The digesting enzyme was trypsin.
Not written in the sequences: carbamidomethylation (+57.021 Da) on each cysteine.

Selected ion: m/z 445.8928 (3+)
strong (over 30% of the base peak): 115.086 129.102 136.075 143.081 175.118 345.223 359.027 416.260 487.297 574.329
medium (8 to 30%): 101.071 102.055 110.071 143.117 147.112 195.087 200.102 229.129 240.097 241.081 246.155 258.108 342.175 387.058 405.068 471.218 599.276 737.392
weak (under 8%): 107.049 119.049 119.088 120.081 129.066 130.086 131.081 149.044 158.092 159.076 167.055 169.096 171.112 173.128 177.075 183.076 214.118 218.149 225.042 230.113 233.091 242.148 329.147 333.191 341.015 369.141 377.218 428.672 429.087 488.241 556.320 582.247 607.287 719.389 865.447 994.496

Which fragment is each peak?
101.071  Imm-Q
102.055  Imm-E
115.086  a2+
131.081  SA-CO internal
136.075  Imm-Y
143.081  b2+
143.117  AV-CO internal
158.092  y1-NH3+
159.076  SA internal
171.112  AV internal
175.118  y1+
200.102  AQ internal
214.118  b3+
229.129  y2-NH3+
230.113  SAA internal
240.097  QE-H2O internal
242.148  AAV internal
246.155  y2+
258.108  QE internal
329.147  AQE internal
342.175  b4+
345.223  y3+
416.260  y4+
471.218  b5+
487.297  y5+
556.320  y6-H2O+
574.329  y6+
582.247  b6-NH3+
599.276  b6+
737.392  y7+
865.447  y8+
994.496  y9+

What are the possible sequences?
1. AAAQEQYSAAVAR (0.99)